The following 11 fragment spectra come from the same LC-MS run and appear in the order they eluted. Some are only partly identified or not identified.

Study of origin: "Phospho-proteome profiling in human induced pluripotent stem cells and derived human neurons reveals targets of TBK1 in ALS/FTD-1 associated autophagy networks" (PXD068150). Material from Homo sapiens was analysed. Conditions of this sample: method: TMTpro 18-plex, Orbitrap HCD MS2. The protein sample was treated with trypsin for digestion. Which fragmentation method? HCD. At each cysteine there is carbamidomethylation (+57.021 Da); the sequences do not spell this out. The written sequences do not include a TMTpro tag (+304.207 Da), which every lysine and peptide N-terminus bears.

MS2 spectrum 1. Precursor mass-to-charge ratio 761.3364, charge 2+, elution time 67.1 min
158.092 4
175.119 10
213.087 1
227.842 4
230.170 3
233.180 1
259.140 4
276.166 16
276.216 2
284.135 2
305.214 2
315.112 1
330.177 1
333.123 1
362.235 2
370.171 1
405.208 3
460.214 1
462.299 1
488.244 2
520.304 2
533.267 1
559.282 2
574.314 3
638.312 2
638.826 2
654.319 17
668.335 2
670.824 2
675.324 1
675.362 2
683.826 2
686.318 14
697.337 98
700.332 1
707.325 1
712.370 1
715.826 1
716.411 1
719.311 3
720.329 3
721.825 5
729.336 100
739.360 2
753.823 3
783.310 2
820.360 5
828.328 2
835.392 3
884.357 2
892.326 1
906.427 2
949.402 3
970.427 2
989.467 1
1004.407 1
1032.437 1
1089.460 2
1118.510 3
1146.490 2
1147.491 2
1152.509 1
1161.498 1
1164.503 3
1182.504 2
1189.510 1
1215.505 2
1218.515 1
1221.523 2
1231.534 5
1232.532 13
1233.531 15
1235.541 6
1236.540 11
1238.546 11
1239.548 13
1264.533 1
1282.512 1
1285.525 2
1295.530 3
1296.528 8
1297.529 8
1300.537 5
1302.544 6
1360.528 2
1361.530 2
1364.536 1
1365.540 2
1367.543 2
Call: GM[Oxidation]ETCAM[Oxidation]ETR (0.90)
Modifications: oxidation on M2 and oxidation on M7; Chemical formula: C52[13C]7H101N15[15N]2O23S3; Species: Homo sapiens; Stretches of unproven order: M2-E3, C5-A6
Interpreted peaks: p-CH4SO++ 729.336; y2 276.166; y1 175.119; y7-CH4SO 820.360; y2-NH3 259.140; y1-NH3 158.092; y8-CH4SO 949.402; b5-CH4SO 835.392; y3 405.208; b3-CH4SO 574.314; y6-CH4SO 719.311; b1 362.235; y5-CH4SO 559.282; b6-CH4SO 906.427; tag ion 305.214; y7 884.357; b8-CH4SO 1182.504; b6 970.427; b4-CH4SO 675.362; b4 739.360; y6 783.310; b3 638.312; y4-CH4SO 488.244

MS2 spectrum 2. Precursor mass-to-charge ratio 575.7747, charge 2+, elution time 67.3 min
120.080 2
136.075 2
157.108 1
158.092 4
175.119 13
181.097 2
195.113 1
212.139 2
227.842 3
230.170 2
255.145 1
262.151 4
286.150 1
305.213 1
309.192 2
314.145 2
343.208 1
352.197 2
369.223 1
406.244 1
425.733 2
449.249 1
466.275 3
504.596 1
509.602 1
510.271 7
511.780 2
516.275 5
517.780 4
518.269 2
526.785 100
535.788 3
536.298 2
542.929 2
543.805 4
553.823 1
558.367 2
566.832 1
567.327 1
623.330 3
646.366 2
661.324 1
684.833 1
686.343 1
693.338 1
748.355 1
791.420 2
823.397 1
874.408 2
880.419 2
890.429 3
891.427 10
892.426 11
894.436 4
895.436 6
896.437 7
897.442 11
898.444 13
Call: SGSSVS[Phospho]SR (0.90); else SGSS[Phospho]VSSR (0.05)
The site of the modification is ambiguous.
Modifications: phosphorylation on S6; Chemical formula: C36[13C]7H77N12[15N]2O20P; Species: Homo sapiens; Stretches of unproven order: S1-S3, V5-S6
Interpreted peaks (best match): p-H3PO4++ 526.785; y1 175.119; y1-NH3 158.092; y2 262.151; b4 623.330; b3 536.298; b6-H3PO4 791.420; y7-H3PO4 661.324; y1-H2O 157.108; tag ion 305.213

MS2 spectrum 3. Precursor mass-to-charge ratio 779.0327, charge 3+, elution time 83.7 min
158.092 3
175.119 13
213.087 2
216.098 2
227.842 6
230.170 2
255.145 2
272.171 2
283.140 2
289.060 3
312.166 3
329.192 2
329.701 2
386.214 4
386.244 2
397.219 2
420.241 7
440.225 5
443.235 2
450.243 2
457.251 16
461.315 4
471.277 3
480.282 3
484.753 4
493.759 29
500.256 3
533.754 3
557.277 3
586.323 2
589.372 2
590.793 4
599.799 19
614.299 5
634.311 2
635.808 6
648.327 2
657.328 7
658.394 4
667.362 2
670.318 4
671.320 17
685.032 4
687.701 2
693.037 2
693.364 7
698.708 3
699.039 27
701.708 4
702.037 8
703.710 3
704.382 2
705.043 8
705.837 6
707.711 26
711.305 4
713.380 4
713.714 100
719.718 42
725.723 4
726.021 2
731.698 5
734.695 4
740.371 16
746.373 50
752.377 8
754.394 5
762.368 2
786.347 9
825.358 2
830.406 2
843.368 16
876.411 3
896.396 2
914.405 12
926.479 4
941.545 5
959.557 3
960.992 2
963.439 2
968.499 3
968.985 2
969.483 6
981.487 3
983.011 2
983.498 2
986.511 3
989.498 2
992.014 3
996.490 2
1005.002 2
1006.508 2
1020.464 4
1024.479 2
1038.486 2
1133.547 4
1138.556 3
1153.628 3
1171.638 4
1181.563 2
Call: RQS[Phospho]LTS[Phospho]PDSQSARPANR (0.80); else RQS[Phospho]LTSPDS[Phospho]QSARPANR (0.15)
The site of the modification is ambiguous.
Species: Homo sapiens
Interpreted peaks (best match): p-H3PO4+++ 746.373; y9++ 493.759; y11++ 599.799; y4 457.251; y1 175.119; y9-NH3 969.483; y7-NH3 754.394; y4-NH3 440.225; b3-H3PO4 658.394; y11-H2O++ 590.793; y7++ 386.214; b1 461.315; y9-H2O++ 484.753; y9 986.511; y9-H2O 968.499; y1-NH3 158.092; y6-NH3 667.362; b3-H3PO4++ 329.701; b4-H3PO4++ 386.244; y11-NH3 1181.563; y8++ 450.243; int(PAN) 283.140; b2 589.372; y12-H3PO4++ 634.311; int(QSAR) 443.235

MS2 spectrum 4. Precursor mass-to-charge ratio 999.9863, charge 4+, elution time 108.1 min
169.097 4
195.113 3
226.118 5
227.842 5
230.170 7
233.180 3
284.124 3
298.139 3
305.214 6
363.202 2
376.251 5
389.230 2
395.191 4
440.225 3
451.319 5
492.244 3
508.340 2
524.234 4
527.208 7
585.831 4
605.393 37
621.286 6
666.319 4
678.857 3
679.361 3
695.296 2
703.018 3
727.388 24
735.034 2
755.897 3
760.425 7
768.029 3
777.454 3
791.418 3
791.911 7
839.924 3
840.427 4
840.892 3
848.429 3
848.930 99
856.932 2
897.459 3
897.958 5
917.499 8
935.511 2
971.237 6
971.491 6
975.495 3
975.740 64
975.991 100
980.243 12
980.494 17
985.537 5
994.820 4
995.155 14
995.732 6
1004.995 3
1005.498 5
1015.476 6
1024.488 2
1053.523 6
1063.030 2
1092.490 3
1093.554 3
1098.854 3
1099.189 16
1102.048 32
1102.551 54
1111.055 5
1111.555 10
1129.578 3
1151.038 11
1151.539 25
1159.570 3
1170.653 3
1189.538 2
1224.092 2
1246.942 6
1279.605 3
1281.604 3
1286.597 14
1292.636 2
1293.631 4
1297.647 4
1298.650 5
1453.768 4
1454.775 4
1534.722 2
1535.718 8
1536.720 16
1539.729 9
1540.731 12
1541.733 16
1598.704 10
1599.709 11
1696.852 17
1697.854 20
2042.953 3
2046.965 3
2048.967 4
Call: ASASRPQPAPADGADPPPAEEPEARPDGEGS[Phospho]PGK (0.90)
Modifications: phosphorylation on S31; Chemical formula: C154[13C]14H265N44[15N]4O62P; Species: Homo sapiens; Stretches of unproven order: S2-R5, P6-A9, P10-D12, P17-E21, P22-D27, G28-S31
Interpreted peaks: b15++ 848.930; y19-H3PO4++ M+1 1102.551; y3 605.393; y19-H3PO4++ 1102.048; y19++ M+1 1151.539; b12++ 727.388; b15 M+1 1697.854; b15 1696.852; y19++ 1151.038; y7-H3PO4 917.499; b5-NH3 760.425; int(PADGAD) 527.208; y13-H3PO4++ 791.911; y18-H3PO4++ 1053.523; tag ion 305.214; p-NH3++++ 995.732; int(PPPAEE) 621.286; y7 1015.476; y1 451.319; y17-H3PO4++ M+1 1005.498; b16++ M+1 897.958; b7-NH3 985.537; b1 376.251; b12 M+1 1454.775; b9++ 585.831; b15-H2O++ M+1 840.427; int(PPAEE) 524.234; b27+++ 994.820; b12 1453.768; int(PEARPD) 666.319; int(PPAE) 395.191; b14++ 791.418; y13++ 840.892; b16++ 897.459; int(PAD) 284.124; b13++ 755.897; p-H3PO4++++ 975.495; y9-H3PO4 1129.578; int(PPPAE) 492.244; y20-H3PO4++ 1159.570; b9 1170.653; y17-H3PO4++ 1004.995; int(PAE) 298.139; b5 777.454; int(ARPD) 440.225; y11-H3PO4++ M+1 679.361; y11-H3PO4++ 678.857; b15-H2O++ 839.924; int(PPPA) 363.202; y2 508.340; b5++ 389.230

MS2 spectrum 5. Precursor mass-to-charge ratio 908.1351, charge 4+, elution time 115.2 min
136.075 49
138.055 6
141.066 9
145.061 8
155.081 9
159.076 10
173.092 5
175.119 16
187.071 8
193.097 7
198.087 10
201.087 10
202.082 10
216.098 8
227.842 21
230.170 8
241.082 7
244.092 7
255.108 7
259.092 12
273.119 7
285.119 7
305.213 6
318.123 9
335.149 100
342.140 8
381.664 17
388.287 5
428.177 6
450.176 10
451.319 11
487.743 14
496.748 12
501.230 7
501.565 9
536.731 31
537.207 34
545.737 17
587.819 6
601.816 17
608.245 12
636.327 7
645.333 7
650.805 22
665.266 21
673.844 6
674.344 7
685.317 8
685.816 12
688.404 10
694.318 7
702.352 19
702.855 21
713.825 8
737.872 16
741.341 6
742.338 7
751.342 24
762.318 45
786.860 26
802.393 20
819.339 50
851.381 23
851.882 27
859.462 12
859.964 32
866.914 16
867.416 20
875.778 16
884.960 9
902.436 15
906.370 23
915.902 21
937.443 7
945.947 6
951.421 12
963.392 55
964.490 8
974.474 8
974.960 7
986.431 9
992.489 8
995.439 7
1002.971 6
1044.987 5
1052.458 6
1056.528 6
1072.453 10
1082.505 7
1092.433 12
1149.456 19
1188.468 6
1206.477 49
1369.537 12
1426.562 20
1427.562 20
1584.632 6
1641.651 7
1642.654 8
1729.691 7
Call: RSASCGS[Phospho]PLSGGAEEASGGTGYGGEGSGPGASDCR (0.55); else RSAS[Phospho]CGSPLSGGAEEASGGTGYGGEGSGPGASDCR (0.30); else RS[Phospho]ASCGSPLSGGAEEASGGTGYGGEGSGPGASDCR (0.10)
The site of the modification is ambiguous.
Species: Homo sapiens
Interpreted peaks (best match): y2 335.149; y10 963.392; y8 819.339; y13 1206.477; imm. Y 136.075; y7 762.318; y4 537.207; b7-H2O++ 536.731; b14++ M+1 851.882; b13++ 786.860; b12++ 751.342; b14++ 851.381; y9 906.370; b9++ 650.805; y6 665.266; b12-H3PO4++ M+1 702.855; b15++ 915.902; b15-H3PO4++ M+1 867.416; b14-H3PO4++ 802.393; y15 M+1 1427.562; y15 1426.562; b12-H3PO4++ 702.352; y12 1149.456; b9-H3PO4++ 601.816; y7++ 381.664; b7++ 545.737; b15-H3PO4++ 866.914; b13-H3PO4++ 737.872; y1 175.119; b16-H3PO4++ 902.436; b16++ 951.421; int(EE) 259.092; y5 608.245; b7-H3PO4++ 496.748; b10-H2O++ M+1 685.816; y11 1092.433; y14 1369.537; int(SGG) 202.082; int(AE) 201.087; b7-H2O 1072.453; int(SA) 159.076; int(ASG-H2O) 198.087; y3 450.176; b4-H2O 688.404; int(GP) 155.081; int(SA-H2O) 141.066; b17-NH3++ 986.431; y2-NH3 318.123; int(GE) 187.071; b7-H3PO4 992.489; int(SG) 145.061; int(ASG) 216.098; y18 M+1 1642.654; b11-H2O++ 713.825; b10-H2O++ 685.317; b11-H3PO4++ M+1 674.344; int(EE-H2O) 241.082; y18 1641.651; b10-H3PO4++ 645.333; int(SGGA) 273.119; b12-H2O++ 742.338; int(GGE) 244.092; b10++ 694.318; b11-H3PO4++ 673.844; b19-H3PO4++ 1002.971; int(PGASD) 428.177; y17 1584.632; tag ion 305.213; b17-H3PO4++ 945.947; y13-H2O 1188.468; int(AE-CO) 173.092

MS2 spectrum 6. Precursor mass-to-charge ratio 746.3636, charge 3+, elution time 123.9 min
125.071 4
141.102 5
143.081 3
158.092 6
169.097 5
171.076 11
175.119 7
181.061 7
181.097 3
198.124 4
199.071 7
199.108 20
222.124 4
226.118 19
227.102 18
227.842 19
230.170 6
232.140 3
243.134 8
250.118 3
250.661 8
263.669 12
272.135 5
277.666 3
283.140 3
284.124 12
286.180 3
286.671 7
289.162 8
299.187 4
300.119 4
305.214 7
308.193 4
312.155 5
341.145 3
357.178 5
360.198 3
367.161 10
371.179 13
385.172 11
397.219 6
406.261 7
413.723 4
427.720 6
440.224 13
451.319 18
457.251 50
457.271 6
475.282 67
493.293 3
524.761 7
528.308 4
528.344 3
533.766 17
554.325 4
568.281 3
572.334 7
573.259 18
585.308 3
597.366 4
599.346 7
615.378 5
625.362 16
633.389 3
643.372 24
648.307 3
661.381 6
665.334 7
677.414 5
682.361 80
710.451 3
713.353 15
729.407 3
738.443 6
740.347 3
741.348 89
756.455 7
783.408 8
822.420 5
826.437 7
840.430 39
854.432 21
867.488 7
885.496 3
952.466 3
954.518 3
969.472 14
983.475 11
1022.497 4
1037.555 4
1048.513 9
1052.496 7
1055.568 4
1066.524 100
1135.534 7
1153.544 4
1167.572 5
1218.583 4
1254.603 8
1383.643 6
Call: TS[Phospho]PAIESTPEGTPQPAGGR (0.99)
Modifications: phosphorylation on S2; Chemical formula: C85[13C]7H151N24[15N]2O36P; Species: Homo sapiens; Stretches of unproven order: P3-A4
Interpreted peaks: y11 1066.524; b4 741.348; y7 682.361; b2-H3PO4 475.282; y5 457.251; y9 840.430; b4-H3PO4 643.372; b5 854.432; int(TP) 199.108; int(PQ) 226.118; int(PE) 227.102; b2 573.259; y11++ 533.766; a4 713.353; y10 969.472; y5-NH3 440.224; int(PEG) 284.124; b6 983.475; int(TPEG) 385.172; y11-H2O 1048.513; y8 783.408; int(IE) 243.134; y13 1254.603; y3 289.162; tag ion 305.214; a5 826.437; b7-H2O 1052.496; b3-H3PO4 572.334; y11-H2O++ 524.761; b1 406.261; y7-NH3 665.334; b5-H3PO4 756.455; y1 175.119; y1-NH3 158.092; y14 1383.643; int(PA-CO) 141.102; int(PA) 169.097; y9-H2O 822.420; y3-NH3 272.135; y12 1167.572; b8-H2O 1153.544; int(PQ-CO) 198.124; y6 585.308; y2 232.140; b6-H3PO4 885.496; y6-NH3 568.281; int(TP-H2O) 181.097; int(PAGG) 283.140; y4 360.198

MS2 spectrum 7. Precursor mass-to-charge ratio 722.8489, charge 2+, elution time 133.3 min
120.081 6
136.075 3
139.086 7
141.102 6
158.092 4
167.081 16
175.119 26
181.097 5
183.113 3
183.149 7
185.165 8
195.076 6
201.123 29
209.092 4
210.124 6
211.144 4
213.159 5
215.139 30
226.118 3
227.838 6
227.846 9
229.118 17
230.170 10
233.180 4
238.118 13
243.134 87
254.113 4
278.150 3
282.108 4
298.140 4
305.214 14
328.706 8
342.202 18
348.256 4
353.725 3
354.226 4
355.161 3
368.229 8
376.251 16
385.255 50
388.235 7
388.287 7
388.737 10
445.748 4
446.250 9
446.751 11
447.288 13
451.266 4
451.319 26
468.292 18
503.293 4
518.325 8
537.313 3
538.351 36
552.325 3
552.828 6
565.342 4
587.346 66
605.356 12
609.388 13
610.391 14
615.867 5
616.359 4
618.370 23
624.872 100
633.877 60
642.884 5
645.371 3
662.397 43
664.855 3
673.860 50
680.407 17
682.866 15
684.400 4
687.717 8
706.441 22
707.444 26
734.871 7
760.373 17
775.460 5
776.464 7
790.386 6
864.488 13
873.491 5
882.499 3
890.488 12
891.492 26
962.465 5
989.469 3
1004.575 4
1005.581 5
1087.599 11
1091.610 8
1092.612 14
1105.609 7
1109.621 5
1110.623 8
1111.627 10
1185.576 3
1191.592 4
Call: AAAS[Phospho]PPT[Phospho]PIR (0.99)
Modifications: phosphorylation on S4 and phosphorylation on T7; Chemical formula: C51[13C]7H100N14[15N]2O22P2; Species: Homo sapiens; Stretches of unproven order: P5-T7, P8-I9
Interpreted peaks: b4-H3PO4 587.346; p-H3PO4++ 673.860; y3 385.255; y6-H3PO4 662.397; y1 175.119; y4-H3PO4 468.292; y6 760.373; b1 376.251; tag ion 305.214; b2 447.288; y3-NH3 368.229; b3 518.325; b7-H3PO4 962.465; a1 348.256; y1-NH3 158.092; b5-H3PO4 684.400; y5-H3PO4 565.342

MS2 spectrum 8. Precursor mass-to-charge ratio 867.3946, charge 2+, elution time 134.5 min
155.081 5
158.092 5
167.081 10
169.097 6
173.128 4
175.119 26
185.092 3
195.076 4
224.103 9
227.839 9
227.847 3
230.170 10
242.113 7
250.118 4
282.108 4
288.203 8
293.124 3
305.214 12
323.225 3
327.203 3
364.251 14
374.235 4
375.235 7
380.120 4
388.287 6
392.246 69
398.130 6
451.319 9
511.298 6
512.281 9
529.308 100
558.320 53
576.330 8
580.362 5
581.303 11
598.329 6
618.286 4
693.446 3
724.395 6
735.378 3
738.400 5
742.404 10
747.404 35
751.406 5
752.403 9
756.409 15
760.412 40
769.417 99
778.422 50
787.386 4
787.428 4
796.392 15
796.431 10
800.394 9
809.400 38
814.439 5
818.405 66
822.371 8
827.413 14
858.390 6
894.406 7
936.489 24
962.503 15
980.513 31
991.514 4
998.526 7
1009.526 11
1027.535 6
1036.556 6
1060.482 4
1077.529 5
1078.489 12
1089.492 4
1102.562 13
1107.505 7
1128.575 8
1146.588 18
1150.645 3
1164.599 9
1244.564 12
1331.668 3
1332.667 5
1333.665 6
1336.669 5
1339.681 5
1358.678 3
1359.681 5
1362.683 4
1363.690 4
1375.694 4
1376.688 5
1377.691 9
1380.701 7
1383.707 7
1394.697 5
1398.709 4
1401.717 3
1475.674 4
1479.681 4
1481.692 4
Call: SPS[Phospho]PSPTS[Phospho]PGSLR (0.95)
Modifications: phosphorylation on S3 and phosphorylation on S8; Chemical formula: C61[13C]7H115N17[15N]2O29P2; Species: Homo sapiens; Stretches of unproven order: P2-S3, P4-S5, P6-S8, P9-G10
Interpreted peaks: y5 529.308; b1 392.246; p-H3PO4++ 818.405; b3-H3PO4 558.320; y10-H3PO4 980.513; y1 175.119; a1 364.251; tag ion 305.214; y10 1078.489; y12-H3PO4 1244.564; y8-H3PO4 796.431; b5-H3PO4 742.404; y5-NH3 512.281; int(PGS-H2O) 224.103; b5-H2O 822.371; y2 288.203; y3 375.235; y8 894.406; b8-H3PO4 1107.505; int(PGS) 242.113; y5-H2O 511.298; y6-H3PO4 598.329; p-H2O++ 858.390; y1-NH3 158.092; y10-H2O 1060.482

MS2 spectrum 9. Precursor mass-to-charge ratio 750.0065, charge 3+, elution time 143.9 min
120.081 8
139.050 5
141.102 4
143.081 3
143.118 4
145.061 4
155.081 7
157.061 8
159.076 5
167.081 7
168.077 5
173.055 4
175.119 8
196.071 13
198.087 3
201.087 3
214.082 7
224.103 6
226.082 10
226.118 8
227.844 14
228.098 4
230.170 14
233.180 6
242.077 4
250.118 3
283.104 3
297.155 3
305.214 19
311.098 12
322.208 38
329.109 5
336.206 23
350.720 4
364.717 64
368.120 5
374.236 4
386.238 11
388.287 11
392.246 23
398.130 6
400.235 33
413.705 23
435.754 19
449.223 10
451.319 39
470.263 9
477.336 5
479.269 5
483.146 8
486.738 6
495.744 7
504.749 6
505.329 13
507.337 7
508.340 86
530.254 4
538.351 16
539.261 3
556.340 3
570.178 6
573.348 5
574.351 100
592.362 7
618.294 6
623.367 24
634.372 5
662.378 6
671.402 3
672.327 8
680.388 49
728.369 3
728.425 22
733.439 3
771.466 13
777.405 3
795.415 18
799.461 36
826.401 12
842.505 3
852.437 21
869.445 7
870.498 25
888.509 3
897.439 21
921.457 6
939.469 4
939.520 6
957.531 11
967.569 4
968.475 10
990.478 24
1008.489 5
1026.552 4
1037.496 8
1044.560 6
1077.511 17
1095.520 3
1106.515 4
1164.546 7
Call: SLS[Phospho]PGAASSS[Phospho]SGDGDGK (0.55); else SLS[Phospho]PGAASSSS[Phospho]GDGDGK (0.45)
The site of the modification is ambiguous.
Species: Homo sapiens
Interpreted peaks (best match): b3-H3PO4 574.351; y2 508.340; y4 680.388; y1 451.319; b6-H3PO4 799.461; b7-H3PO4 870.498; y3 623.367; b1 392.246; b5-H3PO4 728.425; b6 897.439; y6 852.437; tag ion 305.214; y5 795.415; b2 505.329; b5 826.401; b8-H3PO4 957.531; b7 968.475; b8-H2O 1037.496; b3 672.327; int(PGA) 226.118; a6 869.445; int(PG) 155.081; b9-H3PO4 1044.560; y7-H2O 921.457; y4-H2O 662.378; y8-H3PO4++ 504.749; int(AS) 159.076; a2 477.336; y8-H3PO4 1008.489; int(GD) 173.055; int(SG) 145.061; y7 939.469; int(PGAA) 297.155; b4-H3PO4 671.402; y5-H2O 777.405; int(AA) 143.081; y9-H3PO4 1095.520

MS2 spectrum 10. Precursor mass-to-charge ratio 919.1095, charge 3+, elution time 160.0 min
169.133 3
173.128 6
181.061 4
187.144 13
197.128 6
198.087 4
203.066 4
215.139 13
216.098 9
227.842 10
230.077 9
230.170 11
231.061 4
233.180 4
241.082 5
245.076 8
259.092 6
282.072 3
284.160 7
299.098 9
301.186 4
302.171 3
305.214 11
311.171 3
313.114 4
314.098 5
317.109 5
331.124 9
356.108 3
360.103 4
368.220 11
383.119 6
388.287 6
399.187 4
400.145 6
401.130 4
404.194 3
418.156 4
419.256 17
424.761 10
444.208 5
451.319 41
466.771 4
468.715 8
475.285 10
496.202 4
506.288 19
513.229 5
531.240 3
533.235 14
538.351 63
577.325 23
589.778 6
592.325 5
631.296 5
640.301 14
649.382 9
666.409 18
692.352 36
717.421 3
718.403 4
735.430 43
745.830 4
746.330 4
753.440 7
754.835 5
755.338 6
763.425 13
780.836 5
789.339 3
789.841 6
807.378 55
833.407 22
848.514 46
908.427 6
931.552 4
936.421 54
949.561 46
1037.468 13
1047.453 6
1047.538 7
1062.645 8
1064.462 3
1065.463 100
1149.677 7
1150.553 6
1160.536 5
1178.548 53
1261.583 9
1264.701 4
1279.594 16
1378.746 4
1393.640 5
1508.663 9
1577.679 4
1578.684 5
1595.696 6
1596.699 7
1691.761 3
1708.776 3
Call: NSADDEELTNDSLTLS[Phospho]QSK (0.99)
Modifications: phosphorylation on S16; Chemical formula: C98[13C]14H186N25[15N]4O48P; Species: Homo sapiens; Stretches of unproven order: T14-L15
Interpreted peaks: b7 1065.463; y2 538.351; b5 807.378; b6 936.421; b8 1178.548; y6-H3PO4 949.561; y5-H3PO4 848.514; y4-H3PO4 735.430; y1 451.319; b4 692.352; b3 577.325; y4 833.407; b2 506.288; y3 666.409; b1 419.256; b9 1279.594; int(LT-CO) 187.144; int(LT) 215.139; a7 1037.468; y4-H3PO4++ 368.220; tag ion 305.214; y6-H3PO4++ 475.285; y5-H3PO4++ 424.761; int(TN) 216.098; int(TND) 331.124; int(ND) 230.077; int(NDS-H2O) 299.098; b11 1508.663; b9-H2O 1261.583; y3-NH3 649.382; int(DE) 245.076; y7-H3PO4 1062.645; y8-H3PO4 1149.677; b12 M+1 1596.699; y6 1047.538; int(SLT-H2O) 284.160; b7-H2O 1047.453; b12 1595.696; a6 908.427; int(LT-H2O) 197.128; a8 1150.553; int(EE) 259.092; int(EE-H2O) 241.082; int(NDS) 317.109; b10 1393.640; b12-H2O M+1 1578.684; int(LTND) 444.208; b8-H2O 1160.536; int(TN-H2O) 198.087; int(DD) 231.061; y9-H3PO4 1264.701; b12-H2O 1577.679; int(TNDS) 418.156; int(TND-H2O) 313.114; y10-H3PO4 1378.746; int(DS) 203.066; int(DDE) 360.103; b13 1708.776; int(SLT) 302.171; b13-NH3 1691.761

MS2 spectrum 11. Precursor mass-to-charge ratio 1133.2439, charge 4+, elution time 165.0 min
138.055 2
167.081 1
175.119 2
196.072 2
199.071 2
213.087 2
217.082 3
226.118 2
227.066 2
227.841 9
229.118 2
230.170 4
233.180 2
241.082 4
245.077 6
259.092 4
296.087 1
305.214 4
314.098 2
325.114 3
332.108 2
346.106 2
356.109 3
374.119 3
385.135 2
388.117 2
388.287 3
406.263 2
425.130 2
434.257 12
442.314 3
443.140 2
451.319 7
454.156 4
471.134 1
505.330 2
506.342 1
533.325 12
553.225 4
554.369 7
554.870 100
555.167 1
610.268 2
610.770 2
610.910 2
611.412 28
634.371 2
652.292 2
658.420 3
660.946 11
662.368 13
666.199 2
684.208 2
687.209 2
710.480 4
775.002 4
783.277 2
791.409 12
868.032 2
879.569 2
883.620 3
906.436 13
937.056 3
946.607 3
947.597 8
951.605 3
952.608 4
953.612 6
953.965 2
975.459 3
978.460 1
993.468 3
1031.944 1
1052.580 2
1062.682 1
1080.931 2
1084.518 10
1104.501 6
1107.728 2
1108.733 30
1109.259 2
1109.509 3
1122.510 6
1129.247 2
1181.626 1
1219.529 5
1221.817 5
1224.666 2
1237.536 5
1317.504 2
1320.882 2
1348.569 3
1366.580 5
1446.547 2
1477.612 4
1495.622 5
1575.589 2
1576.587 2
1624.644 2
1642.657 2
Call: EVEEDSEDEEM[Oxidation]S[Phospho]EDEEDDS[Phospho]SGEEVVIPQKK (0.40); else EVEEDSEDEEM[Oxidation]S[Phospho]EDEEDDSS[Phospho]GEEVVIPQKK (0.35); else EVEEDSEDEEM[Oxidation]SEDEEDDS[Phospho]S[Phospho]GEEVVIPQKK (0.20)
The site of the modification is ambiguous.
Species: Homo sapiens
Interpreted peaks (best match): y4++ 554.870; y4 1108.733; y5++ 611.412; b3 662.368; b5 906.436; b4 791.409; b2 533.325; b1 434.257; y6++ 660.946; y1 451.319; b7 1122.510; int(ED) 245.077; b7-H2O 1104.501; b8-H2O 1219.529; y5 1221.817; b8 1237.536; b9 1366.580; b10 1495.622; y7++ 710.480; tag ion 305.214; int(EE) 259.092; y8++ 775.002; b10-H2O 1477.612; int(EE-H2O) 241.082; b9-H2O 1348.569; int(SE) 217.082; int(EED-H2O) 356.109; int(EED) 374.119; y2++ 442.314; y2 883.620; int(PQK) 658.420; b6-H2O 975.459; b6 993.468; int(EDS-H2O) 314.098; int(SE-H2O) 199.071; y6 1320.882; a3 634.371; y10++ 868.032; int(ED-H2O) 227.066; b11 1642.657; int(VE) 229.118; int(EDS) 332.108; b11-H2O 1624.644; int(PQ) 226.118; a2 505.330; a1 406.263; y3++ 506.342